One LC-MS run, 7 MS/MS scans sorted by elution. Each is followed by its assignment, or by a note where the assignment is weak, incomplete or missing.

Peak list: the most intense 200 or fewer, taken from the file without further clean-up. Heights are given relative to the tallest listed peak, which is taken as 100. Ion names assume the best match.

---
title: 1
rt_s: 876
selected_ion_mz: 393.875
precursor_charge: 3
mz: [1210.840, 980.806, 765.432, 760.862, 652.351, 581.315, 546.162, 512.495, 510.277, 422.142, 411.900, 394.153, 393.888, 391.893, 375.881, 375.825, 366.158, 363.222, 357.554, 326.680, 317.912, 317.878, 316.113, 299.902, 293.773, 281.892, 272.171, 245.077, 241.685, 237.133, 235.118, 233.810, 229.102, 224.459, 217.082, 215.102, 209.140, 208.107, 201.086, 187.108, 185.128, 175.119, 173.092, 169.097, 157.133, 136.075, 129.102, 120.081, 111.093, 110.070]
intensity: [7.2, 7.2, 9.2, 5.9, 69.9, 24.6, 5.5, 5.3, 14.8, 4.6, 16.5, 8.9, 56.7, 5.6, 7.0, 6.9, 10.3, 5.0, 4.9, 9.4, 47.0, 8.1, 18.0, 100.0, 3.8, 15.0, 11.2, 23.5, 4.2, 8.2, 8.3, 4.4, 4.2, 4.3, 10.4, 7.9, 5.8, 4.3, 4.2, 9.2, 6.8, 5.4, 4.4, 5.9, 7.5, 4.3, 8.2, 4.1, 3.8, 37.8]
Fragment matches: y1 at 175.119, y2 at 272.171, y4 at 510.277, y5 at 581.315, y6 at 652.351, y6++ at 326.680, y7 at 765.432, b2 at 215.102, a2 at 187.108, int. DEA at 316.113, imm. H at 110.070
Top candidate: VDEAIAATHPR - probable

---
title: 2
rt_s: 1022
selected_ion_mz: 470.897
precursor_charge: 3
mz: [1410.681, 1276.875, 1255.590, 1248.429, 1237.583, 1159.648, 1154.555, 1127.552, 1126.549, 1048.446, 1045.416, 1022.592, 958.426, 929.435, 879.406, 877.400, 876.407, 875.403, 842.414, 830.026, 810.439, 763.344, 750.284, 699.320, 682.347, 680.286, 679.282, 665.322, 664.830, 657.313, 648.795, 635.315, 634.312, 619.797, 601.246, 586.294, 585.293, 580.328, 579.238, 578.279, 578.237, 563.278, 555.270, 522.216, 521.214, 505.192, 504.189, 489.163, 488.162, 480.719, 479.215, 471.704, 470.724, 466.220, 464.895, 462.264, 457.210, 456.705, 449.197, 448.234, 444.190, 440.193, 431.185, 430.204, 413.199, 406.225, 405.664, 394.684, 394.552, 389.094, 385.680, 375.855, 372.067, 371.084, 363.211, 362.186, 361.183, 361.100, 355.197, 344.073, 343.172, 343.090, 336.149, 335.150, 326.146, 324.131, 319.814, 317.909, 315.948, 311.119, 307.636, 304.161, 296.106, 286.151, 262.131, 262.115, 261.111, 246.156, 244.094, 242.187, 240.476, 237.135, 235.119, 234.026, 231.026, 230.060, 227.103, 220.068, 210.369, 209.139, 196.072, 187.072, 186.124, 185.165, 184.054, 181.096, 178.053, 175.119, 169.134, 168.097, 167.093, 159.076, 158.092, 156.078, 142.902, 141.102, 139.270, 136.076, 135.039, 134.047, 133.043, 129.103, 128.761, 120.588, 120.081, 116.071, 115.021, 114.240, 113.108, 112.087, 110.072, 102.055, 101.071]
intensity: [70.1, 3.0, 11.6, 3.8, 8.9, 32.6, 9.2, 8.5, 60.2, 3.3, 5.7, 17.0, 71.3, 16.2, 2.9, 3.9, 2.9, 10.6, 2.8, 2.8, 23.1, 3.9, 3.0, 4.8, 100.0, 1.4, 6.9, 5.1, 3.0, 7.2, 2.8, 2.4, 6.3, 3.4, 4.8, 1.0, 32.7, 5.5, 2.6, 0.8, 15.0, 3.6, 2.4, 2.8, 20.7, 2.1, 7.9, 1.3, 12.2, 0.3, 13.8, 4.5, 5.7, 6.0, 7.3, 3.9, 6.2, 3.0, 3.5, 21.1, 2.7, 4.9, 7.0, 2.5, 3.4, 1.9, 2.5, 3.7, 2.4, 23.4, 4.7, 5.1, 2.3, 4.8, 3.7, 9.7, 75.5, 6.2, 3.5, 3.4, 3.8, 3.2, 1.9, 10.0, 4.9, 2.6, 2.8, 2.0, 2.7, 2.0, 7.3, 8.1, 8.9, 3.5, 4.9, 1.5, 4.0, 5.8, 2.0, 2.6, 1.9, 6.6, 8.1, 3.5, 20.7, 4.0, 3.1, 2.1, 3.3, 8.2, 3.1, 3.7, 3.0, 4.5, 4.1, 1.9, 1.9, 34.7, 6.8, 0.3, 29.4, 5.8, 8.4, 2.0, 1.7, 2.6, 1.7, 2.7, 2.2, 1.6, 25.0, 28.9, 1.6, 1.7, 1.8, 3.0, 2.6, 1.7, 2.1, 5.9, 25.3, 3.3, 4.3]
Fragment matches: -
Top candidate: unknown

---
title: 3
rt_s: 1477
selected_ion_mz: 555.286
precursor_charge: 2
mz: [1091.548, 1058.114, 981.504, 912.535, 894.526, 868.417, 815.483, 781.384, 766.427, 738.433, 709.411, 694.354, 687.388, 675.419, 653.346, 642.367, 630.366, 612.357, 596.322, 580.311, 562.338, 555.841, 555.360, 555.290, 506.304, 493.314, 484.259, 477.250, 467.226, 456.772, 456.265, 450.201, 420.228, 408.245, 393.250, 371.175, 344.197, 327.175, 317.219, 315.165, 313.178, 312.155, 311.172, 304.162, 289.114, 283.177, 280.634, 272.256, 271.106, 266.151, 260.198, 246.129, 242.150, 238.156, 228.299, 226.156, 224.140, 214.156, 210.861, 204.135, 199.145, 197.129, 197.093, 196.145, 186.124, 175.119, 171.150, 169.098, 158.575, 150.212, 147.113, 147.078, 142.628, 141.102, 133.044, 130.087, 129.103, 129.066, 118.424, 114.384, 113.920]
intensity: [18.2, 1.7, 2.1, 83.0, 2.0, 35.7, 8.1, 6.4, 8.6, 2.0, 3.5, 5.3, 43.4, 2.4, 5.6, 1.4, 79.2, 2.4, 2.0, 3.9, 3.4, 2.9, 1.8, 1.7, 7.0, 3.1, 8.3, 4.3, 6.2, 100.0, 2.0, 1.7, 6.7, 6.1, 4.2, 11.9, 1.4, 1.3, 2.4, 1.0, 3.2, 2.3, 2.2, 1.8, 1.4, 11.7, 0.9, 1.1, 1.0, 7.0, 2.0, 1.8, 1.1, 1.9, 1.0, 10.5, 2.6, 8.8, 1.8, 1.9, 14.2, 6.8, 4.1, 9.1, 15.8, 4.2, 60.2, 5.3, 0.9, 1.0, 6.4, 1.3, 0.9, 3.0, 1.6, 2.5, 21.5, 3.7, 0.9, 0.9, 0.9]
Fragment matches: y1 at 175.119, y2 at 304.162, y3 at 467.226, y4 at 580.311, y5 at 694.354, y6 at 781.384, y7 at 868.417, y8 at 981.504, b2 at 242.150, y3-NH3 at 450.201, b2-H2O at 224.140, b3-H2O at 311.172, b3-NH3 at 312.155, a2 at 214.156
Top candidate: QISSNIYER - probable

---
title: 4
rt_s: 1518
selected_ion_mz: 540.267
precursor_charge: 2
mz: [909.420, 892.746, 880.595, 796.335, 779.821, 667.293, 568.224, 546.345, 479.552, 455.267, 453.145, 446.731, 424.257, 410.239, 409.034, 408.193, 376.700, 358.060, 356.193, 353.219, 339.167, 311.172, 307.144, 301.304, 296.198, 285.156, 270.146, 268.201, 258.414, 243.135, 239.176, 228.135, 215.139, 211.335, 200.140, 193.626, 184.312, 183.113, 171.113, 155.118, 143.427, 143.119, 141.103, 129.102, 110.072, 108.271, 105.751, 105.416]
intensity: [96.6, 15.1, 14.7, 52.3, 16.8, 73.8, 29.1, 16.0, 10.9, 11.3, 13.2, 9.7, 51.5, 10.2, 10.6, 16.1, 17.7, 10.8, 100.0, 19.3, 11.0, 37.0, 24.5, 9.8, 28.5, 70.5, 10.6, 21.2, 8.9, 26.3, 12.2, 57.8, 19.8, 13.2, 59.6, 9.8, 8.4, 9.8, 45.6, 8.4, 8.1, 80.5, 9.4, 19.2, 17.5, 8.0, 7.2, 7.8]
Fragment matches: y2 at 307.144, y3 at 408.193, y4 at 568.224, y5 at 667.293, y6 at 796.335, y7 at 909.420, b2 at 171.113, y1-H2O at 129.102, a2 at 143.119
Top candidate: AVLEVC[+57.0215]TC[+57.0215]K - confident

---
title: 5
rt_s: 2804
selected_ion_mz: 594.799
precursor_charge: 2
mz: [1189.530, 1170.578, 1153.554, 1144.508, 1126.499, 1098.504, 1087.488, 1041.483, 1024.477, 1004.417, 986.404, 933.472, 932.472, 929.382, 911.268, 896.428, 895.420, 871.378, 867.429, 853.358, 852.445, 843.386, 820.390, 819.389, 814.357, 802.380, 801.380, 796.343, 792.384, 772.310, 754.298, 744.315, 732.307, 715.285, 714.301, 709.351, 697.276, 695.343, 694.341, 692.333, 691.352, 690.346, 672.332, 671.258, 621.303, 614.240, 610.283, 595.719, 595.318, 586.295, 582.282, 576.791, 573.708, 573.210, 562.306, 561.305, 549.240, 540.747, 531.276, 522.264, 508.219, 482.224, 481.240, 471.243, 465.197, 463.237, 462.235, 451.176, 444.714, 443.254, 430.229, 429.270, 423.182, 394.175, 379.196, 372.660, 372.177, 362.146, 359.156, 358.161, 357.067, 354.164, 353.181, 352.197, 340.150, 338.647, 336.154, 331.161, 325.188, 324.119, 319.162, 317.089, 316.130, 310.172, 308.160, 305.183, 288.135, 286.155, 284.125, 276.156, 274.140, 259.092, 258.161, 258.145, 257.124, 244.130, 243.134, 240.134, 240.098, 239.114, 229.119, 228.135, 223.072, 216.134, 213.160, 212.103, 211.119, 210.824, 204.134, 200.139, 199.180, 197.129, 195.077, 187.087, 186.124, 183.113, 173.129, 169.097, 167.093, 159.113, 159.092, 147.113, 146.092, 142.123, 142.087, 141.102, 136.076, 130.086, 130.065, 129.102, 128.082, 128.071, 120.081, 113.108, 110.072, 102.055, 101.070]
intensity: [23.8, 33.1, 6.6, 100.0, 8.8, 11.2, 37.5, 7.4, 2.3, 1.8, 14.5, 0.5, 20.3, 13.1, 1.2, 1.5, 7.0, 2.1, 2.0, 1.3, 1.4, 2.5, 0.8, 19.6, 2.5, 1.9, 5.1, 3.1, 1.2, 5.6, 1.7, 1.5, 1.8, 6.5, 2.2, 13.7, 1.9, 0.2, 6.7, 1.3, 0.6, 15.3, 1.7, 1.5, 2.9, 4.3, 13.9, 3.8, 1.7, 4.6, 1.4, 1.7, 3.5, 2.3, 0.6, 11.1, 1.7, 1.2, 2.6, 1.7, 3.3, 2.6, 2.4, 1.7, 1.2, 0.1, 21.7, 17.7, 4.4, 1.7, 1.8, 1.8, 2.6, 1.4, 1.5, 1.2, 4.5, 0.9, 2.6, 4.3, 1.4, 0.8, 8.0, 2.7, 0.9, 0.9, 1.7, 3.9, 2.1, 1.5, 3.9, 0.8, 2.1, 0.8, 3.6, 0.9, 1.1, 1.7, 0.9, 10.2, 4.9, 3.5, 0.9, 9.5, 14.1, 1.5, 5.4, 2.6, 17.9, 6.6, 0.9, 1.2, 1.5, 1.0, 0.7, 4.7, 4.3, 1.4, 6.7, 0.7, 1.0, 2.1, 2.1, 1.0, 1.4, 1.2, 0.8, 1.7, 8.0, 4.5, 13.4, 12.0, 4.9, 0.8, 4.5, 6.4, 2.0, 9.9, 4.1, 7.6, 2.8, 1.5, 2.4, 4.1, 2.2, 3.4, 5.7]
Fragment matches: y1 at 147.113, y2 at 276.156, y3 at 462.235, y4 at 561.305, y5 at 690.346, y6 at 819.389, y7 at 932.472, b2 at 257.124, y1-H2O at 129.102, y1-NH3 at 130.086, y2-H2O at 258.145, y5-H2O at 672.332, y6-H2O at 801.380, b2-H2O at 239.114, b2-NH3 at 240.098, b3-H2O at 352.197, b3-NH3 at 353.181, b4-H2O at 481.240, b4-NH3 at 482.224, b5-H2O at 610.283, b6-H2O at 709.351, b8-H2O at 1024.477, a1 at 101.070, int. EEV-H2O at 340.150, int. LEE-H2O at 354.164, int. EEV at 358.161, int. LEE at 372.177, int. LEEV at 471.243, imm. E at 102.055, imm. W at 159.092, y3 isotope at 463.237, y4 isotope at 562.306, y5 isotope at 691.352, y6-H2O isotope at 802.380, y6 isotope at 820.390, y7 isotope at 933.472
Top candidate: QQLEEVWEK - confident

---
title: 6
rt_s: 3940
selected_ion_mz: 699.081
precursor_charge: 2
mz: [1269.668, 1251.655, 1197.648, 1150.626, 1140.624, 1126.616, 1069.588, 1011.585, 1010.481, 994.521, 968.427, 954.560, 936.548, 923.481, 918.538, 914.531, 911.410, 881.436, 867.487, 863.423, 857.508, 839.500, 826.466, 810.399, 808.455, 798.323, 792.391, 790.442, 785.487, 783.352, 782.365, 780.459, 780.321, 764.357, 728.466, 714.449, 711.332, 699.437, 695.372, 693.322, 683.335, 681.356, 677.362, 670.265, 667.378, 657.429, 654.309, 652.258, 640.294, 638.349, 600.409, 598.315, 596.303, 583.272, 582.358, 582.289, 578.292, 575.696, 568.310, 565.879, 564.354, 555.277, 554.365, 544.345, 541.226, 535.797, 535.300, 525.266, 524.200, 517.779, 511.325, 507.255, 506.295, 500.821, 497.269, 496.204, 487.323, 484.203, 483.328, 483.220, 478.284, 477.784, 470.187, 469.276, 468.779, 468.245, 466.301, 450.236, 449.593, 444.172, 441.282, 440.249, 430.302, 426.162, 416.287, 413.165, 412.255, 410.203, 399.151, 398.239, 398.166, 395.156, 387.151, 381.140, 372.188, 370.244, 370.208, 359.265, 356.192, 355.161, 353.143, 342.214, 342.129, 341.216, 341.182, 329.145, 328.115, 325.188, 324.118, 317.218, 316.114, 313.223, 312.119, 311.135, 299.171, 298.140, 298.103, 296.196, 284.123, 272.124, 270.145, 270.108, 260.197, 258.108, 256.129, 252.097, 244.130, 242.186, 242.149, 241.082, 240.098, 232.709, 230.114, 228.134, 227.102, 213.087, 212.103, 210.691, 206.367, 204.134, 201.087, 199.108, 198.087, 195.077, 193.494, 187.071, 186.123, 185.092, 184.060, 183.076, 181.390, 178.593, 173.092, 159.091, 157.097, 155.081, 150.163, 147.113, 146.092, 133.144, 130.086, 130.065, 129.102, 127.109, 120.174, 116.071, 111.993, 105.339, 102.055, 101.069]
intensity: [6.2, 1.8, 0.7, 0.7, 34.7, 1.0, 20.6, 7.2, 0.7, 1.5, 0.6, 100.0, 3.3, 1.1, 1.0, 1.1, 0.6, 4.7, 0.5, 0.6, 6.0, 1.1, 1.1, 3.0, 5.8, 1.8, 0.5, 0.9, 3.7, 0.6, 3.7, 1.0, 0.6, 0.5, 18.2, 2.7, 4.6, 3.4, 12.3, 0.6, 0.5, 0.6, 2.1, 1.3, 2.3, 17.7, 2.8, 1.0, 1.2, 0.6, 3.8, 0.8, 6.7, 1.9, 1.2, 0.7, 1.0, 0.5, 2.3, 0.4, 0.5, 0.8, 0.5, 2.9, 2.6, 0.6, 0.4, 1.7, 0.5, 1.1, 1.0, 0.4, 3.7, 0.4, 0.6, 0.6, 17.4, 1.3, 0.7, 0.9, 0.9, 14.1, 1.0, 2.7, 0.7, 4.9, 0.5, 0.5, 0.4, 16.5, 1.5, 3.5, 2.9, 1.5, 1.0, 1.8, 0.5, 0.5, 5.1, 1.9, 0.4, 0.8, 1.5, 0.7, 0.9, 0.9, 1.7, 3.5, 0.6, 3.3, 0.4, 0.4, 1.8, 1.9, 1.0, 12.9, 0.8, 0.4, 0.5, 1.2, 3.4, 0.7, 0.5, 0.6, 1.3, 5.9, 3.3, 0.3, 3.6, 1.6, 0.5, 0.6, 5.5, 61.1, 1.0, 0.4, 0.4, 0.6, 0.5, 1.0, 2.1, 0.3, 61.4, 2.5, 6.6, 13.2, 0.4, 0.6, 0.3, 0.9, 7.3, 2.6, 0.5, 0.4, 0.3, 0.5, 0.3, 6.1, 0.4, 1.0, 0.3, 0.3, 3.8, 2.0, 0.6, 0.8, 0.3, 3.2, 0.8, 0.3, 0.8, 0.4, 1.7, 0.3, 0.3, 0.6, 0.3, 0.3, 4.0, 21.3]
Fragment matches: -
Top candidate: unknown

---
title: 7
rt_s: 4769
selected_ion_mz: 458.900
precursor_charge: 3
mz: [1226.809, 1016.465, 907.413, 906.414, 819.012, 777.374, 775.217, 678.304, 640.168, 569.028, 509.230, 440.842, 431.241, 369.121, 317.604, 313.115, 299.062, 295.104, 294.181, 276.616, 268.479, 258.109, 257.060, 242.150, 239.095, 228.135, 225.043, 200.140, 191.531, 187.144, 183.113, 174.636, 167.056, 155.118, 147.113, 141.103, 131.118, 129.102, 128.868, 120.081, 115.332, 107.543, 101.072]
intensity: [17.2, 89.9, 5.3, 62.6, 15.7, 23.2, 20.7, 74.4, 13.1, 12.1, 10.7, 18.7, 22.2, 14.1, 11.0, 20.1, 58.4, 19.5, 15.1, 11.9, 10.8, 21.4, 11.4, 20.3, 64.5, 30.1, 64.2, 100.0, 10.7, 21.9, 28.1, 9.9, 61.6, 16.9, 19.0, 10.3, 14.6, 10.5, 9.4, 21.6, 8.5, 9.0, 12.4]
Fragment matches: y1 at 147.113, y2 at 294.181, y3 at 431.241, y5 at 678.304, y6 at 777.374, y7 at 906.414, b2 at 228.135, y1-H2O at 129.102, y8-H2O at 1016.465, y8-NH3++ at 509.230, a2 at 200.140, int. LQ at 242.150, int. QE at 258.109, imm. Q at 101.072, imm. F at 120.081, y7 isotope at 907.413
Top candidate: NLLQEVC[+57.0215]SHFK - confident

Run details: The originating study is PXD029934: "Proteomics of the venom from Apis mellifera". The sample analysed here came from Apis mellifera. The digesting enzyme was trypsin. Spectra were acquired on Q Exactive HF-X.